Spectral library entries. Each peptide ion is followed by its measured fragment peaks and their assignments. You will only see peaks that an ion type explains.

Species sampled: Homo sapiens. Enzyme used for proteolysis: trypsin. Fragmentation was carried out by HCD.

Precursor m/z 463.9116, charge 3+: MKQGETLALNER
157.135   180 <int(LA-CO)>
158.093   62 <y1-NH3>
175.120   347 <y1>
185.130   78 <int(LA)>
186.089   17 <int(QG)>
187.145   215 <int(TL-CO)>
197.130   17 <int(TL-H2O)>
215.140   71 <int(TL)>
226.083   20 <int(NE-H2O)>
228.136   20 <int(LN)>
244.095   53 <int(NE)>
260.145   69 <b2>
286.152   19 <y2-H2O>
287.137   54 <y2-NH3>
297.121   43 <int(QGE-H2O)>
304.164   70 <y2>
315.131   46 <int(QGE)>
388.204   40 <b3>
401.180   167 <y3-NH3>
418.207   532 <y3>
443.227   23 <int(KQGE)>
514.268   54 <y4-NH3>
531.292   737 <y4>
574.271   51 <b5>
585.302   57 <y5-NH3>
602.330   999 <y5>
657.303   23 <b6-H2O>
675.311   82 <b6>
715.413   111 <y6>
816.463   50 <y7>
Estimated probability: 99%